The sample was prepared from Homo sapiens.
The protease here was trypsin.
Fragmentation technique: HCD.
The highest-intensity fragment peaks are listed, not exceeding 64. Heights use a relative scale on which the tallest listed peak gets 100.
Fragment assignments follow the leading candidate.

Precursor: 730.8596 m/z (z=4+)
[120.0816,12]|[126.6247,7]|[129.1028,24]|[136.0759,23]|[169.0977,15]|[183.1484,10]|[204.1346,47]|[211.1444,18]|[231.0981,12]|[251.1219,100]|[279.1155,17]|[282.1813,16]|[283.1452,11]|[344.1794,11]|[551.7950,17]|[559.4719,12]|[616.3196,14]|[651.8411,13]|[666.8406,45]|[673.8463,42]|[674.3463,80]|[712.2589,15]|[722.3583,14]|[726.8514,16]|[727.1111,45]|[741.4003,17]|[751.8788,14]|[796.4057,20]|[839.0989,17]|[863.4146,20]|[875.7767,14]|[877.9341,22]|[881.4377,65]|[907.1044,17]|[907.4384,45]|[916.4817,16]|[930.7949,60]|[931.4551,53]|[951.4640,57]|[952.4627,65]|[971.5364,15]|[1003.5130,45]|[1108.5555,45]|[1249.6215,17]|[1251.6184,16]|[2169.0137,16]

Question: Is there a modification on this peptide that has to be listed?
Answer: Nope.

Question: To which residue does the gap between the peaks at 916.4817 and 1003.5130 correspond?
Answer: Spacing 87.0313 -> serine (S), residue mass 87.0320.

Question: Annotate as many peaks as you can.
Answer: 251.1219 a2, 674.3463 y6, 881.4377 y22+++, 951.4640 y16++, 204.1346 y2, 1003.5130 y9, 666.8406 y12++, 129.1028 y1-H2O, 136.0759 Y immonium, 877.9341 y15++, 863.4146 b21+++, 551.7950 y10++, 279.1155 b2, 916.4817 y8, 722.3583 y13-NH3++, 616.3196 y11++, 231.0981 TE internal, 120.0816 F immonium

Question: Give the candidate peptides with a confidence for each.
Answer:
1. MFENNRVKFYMQTEVSELRGQEGK: high

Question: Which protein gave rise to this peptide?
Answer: Apoptosis-inducing factor 3 (AIFM3, Q96NN9), residues 383 to 406.